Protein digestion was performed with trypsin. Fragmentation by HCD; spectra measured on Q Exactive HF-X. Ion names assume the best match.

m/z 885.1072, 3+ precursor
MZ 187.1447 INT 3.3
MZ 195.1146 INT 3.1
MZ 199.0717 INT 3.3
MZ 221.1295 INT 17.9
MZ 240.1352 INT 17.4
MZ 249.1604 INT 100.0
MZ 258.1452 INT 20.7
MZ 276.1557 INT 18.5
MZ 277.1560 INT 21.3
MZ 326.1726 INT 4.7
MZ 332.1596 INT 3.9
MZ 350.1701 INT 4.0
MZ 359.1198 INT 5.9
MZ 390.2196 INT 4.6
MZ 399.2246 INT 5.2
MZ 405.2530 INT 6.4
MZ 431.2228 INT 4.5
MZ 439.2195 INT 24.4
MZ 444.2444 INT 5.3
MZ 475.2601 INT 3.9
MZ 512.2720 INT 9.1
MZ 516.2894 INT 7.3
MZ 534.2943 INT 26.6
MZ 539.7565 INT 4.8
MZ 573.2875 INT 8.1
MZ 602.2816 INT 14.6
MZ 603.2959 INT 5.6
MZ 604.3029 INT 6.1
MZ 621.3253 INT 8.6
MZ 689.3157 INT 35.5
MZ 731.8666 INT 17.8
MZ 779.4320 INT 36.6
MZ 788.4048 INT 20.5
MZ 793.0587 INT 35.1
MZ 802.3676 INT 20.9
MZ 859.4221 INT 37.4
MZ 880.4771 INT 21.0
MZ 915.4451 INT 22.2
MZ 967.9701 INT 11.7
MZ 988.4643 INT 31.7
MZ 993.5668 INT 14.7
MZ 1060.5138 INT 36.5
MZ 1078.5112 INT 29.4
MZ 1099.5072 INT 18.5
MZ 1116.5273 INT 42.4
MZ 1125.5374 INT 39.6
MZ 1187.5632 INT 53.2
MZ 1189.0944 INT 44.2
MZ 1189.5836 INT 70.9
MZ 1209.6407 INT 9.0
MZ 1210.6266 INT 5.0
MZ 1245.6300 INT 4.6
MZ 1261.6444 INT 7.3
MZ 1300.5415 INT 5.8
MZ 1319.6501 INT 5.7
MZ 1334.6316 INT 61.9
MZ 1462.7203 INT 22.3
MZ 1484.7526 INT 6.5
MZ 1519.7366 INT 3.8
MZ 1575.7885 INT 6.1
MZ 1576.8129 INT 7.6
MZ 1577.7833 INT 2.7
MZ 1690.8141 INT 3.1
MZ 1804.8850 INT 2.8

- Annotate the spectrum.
  276.1557 is y2 +EK; 439.2195 is y3 +Y; 602.2816 is y4 +Y; 689.3157 is y5 +S; 859.4221 is y7 +GI; 988.4643 is y8 +E; 1116.5273 is y9 +Q; 1187.5632 is y10 +A; 1334.6316 is y11 +F; 1462.7203 is y12 +K; 731.8666 is y12²⁺; 1575.7885 is y13 +I; 788.4048 is y13²⁺; 1690.8141 is y14 +D; 1804.8850 is y15 +N; 1060.5138 is y18²⁺ +SVE; 1189.0944 is y20²⁺ +KE; 793.0587 is y20³⁺; 1245.6300 is y21²⁺ +I; 277.1560 is b2 +YI; 405.2530 is b3 +K; 534.2943 is b4 +E; 621.3253 is b5 +S; 1078.5112 is b9; 539.7565 is b9²⁺; 1189.5836 is b20²⁺; 258.1452 is y2-H2O; 1099.5072 is y9-NH3; 516.2894 is b4-H2O; 604.3029 is b5-NH3; 249.1604 is a2; 359.1198 is internal END; 444.2444 is internal KESV

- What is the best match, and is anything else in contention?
  YIKESVENDIKFAQEGISYYEK
Confidence in the match: 99%